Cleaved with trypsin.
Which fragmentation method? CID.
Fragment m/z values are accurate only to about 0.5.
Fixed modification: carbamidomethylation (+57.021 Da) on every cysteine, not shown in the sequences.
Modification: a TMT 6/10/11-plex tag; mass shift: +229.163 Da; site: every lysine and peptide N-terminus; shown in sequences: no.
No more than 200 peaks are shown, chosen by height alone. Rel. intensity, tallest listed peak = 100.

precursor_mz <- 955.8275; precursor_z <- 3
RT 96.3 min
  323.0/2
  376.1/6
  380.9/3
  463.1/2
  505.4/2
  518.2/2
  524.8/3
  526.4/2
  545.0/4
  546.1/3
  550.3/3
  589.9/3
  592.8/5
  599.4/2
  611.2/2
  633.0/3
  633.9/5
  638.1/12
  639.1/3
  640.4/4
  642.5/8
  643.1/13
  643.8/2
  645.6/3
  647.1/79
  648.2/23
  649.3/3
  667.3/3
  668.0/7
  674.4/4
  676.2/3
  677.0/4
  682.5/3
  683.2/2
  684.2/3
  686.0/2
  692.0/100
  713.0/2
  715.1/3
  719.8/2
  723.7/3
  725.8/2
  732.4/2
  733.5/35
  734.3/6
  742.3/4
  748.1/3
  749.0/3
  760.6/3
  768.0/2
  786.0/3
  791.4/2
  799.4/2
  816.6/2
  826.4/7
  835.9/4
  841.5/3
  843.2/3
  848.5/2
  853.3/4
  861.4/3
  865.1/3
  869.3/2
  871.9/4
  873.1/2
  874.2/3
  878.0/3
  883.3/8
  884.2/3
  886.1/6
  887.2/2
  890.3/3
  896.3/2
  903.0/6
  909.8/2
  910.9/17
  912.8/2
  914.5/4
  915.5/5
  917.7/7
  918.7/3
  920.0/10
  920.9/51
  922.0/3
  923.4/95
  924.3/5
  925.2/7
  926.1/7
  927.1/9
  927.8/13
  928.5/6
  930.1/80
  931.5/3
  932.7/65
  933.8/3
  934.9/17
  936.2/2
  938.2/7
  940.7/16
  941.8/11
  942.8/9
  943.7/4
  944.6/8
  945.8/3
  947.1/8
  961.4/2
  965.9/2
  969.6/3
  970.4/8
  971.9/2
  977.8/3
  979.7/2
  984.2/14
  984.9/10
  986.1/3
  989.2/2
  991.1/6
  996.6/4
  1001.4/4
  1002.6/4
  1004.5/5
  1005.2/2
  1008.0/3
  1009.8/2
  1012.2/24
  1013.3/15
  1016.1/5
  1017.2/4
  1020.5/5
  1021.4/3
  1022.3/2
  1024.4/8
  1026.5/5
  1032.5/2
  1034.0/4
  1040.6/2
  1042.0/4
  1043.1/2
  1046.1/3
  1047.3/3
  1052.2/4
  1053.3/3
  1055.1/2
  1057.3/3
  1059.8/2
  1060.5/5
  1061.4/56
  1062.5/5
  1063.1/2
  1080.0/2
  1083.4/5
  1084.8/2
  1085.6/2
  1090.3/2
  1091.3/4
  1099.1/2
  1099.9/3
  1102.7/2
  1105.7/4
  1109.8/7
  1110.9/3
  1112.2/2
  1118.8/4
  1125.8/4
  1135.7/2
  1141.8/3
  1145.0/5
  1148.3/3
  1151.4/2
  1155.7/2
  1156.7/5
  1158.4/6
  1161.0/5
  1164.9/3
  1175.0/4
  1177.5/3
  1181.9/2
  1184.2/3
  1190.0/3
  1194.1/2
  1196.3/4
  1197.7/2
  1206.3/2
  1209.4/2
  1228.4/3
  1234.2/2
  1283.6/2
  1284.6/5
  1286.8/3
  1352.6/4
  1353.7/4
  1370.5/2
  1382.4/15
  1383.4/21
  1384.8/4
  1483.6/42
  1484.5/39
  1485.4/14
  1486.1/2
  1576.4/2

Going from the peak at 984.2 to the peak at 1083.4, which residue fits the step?
The two peaks differ by 99.2; this matches valine (V), residue mass 99.1.

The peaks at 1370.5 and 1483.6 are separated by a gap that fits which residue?
Measured gap 113.1 versus residue mass 113.1: a match to leucine or isoleucine (L/I).

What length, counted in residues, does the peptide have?
It contains 23 residues.

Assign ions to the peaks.
692.0	y11++
923.4	precursor-H3PO4+++
647.1	y4
1061.4	b19-H3PO4++
1483.6	b12
1484.5	b12 isotope
733.5	b12-H2O++
1012.2	b7
648.2	y4 isotope
1013.3	b7 isotope
1382.4	y11
984.2	y7
643.1	y10++ or y11-H3PO4++
927.8	y16++
1083.4	y8
545.0	b2
463.1	y2
1370.5	b11

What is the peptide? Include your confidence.
1. WEPALGEPSSSIPTTVGS(+79.97)LPSSK 0.95

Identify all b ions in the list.
b2, b7, b11 and b12.